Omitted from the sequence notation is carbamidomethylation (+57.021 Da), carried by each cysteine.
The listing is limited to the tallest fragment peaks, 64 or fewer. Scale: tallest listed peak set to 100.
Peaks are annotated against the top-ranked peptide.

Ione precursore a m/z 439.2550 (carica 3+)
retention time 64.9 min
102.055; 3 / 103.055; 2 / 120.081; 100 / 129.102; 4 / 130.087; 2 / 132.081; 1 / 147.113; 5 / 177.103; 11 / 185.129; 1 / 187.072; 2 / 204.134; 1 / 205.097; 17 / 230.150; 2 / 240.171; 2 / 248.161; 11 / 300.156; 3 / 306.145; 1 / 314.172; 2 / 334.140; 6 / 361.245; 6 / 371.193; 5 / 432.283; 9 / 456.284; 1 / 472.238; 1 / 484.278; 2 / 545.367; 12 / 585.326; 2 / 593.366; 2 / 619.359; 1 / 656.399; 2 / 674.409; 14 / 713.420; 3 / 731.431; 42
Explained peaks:
m/z 147.113: y1
m/z 204.134: y2
m/z 585.326: b11^2
m/z 129.102: y1-18
m/z 130.087: y1-17
m/z 102.055: Imm-E
Proposed peptide: IKTVVEEVVDGK - uncertain; or KDLQEVIELTK - outside chance
The fragments do not clearly separate these candidates.
Another precursor seems to contribute: FGELALTK, charge 2, m/z 439.75; its peaks: b2 205.097, y2 248.161, b3 334.140, y3 361.245, y4 432.283, y5 545.367, y6 674.409, y7 731.431

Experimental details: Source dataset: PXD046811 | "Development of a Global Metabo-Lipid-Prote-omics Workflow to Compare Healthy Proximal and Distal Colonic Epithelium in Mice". This one is from Mus musculus. Experimental condition: genotype: wild type; health: healthy. The proteins underwent trypsin digestion. MS/MS on Q Exactive HF-X, fragmentation by HCD.